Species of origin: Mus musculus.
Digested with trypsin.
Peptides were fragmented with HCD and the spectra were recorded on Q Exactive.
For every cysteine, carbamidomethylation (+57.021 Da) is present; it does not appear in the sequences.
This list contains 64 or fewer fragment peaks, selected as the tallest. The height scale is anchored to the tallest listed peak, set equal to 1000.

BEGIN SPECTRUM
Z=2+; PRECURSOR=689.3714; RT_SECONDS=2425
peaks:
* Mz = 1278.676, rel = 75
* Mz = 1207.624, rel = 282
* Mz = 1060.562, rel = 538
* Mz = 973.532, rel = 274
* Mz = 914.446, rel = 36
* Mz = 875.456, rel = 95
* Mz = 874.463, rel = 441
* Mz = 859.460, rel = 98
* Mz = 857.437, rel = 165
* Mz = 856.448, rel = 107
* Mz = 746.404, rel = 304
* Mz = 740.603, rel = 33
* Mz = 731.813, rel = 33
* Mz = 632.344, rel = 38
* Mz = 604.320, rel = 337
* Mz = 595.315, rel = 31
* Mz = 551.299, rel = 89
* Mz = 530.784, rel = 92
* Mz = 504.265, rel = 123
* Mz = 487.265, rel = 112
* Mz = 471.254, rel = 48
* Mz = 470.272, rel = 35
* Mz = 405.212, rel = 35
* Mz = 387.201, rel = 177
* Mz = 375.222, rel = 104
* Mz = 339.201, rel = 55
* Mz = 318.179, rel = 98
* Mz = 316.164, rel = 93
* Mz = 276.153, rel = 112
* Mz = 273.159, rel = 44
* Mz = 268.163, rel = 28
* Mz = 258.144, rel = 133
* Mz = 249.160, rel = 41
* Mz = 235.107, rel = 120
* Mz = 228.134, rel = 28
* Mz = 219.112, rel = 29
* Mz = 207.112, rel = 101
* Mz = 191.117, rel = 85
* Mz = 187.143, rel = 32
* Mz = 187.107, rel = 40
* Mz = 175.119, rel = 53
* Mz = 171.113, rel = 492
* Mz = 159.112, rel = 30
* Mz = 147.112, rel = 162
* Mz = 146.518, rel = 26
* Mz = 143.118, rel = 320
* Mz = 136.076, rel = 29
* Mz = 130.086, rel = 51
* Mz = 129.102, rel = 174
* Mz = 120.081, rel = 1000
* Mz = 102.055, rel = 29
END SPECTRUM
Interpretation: VAFSVQK(+114.04)EVEK
Confidence in the match: very high
Could also be: -
Formula: C61H100N16O20
Calculated mass: 1376.7300 Da
Share of listed intensity explained: 89%
Bonds covered: 9 of 10
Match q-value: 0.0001
Peak identities: Imm-E at 102.06, Imm-F at 120.08, y1-H2O at 129.10, y1-NH3 at 130.09, a2 at 143.12, y1 at 147.11, int(SV-CO) at 159.11, b2 at 171.11, int(SV) at 187.11, int(AF-CO) at 191.12, int(FS-CO) at 207.11, int(AF) at 219.11, int(VQ) at 228.13, int(FS) at 235.11, y2-H2O at 258.14, y2 at 276.15, b3 at 318.18, y3 at 375.22, b4-H2O at 387.20, b4 at 405.21, int(VQK(+114.04)) at 470.27, int(K(+114.04)EV) at 471.25, y7++ at 487.27, y4 at 504.27, y8++ at 530.78, y9-H2O++ at 595.32, y9++ at 604.32, b6 at 632.34, y5 at 746.40, y6-H2O at 856.45, b7-NH3 at 857.44, b7 at 874.46, y7 at 973.53, y8 at 1060.56, y9 at 1207.62, y10 at 1278.68